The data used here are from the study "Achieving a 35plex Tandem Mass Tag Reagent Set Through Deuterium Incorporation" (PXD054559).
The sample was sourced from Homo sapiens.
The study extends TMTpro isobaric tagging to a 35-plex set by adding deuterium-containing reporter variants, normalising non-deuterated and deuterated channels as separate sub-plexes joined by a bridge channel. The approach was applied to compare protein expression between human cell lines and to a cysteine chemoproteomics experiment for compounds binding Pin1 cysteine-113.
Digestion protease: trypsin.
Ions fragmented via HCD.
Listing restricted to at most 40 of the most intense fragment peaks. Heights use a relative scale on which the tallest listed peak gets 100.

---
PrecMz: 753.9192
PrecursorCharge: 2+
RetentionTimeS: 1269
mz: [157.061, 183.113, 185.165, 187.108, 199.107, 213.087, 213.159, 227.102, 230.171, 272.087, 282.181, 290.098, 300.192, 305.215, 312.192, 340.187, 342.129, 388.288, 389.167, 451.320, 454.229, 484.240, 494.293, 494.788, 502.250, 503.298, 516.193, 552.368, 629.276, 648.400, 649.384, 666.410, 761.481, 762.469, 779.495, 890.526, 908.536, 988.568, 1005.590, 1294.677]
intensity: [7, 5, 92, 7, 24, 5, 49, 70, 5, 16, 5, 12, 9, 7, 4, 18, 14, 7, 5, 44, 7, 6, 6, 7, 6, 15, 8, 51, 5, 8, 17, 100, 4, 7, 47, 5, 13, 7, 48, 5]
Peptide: LVSSDPEINTK[TMTpro]
Conf.: 0.99
Mods: a TMTpro tag on K11; Chemical formula: C59[13C]7H112N14[15N]2O23; Intensity explained: 95%; Observed mass: 1505.824 Da
Fragment ions:
  451.320 y1
  552.368 y2
  666.410 y3
  779.495 y4
  908.536 y5
  1005.590 y6
  503.298 y6^2
  1294.677 y9
  213.159 b2
  300.192 b3
  502.250 b5
  648.400 y3-H2O
  649.384 y3-NH3
  761.481 y4-H2O
  762.469 y4-NH3
  890.526 y5-H2O
  988.568 y6-NH3
  494.293 y6-H2O^2
  494.788 y6-NH3^2
  282.181 b3-H2O
  484.240 b5-H2O
  185.165 a2
  187.108 VS internal
  199.107 PE-CO internal
  213.087 DP internal
  227.102 PE internal
  272.087 SSD-H2O internal
  290.098 SSD internal
  340.187 PEI internal
  342.129 DPE internal
  389.167 VSSD internal
  454.229 PEIN internal
  305.215 tag ion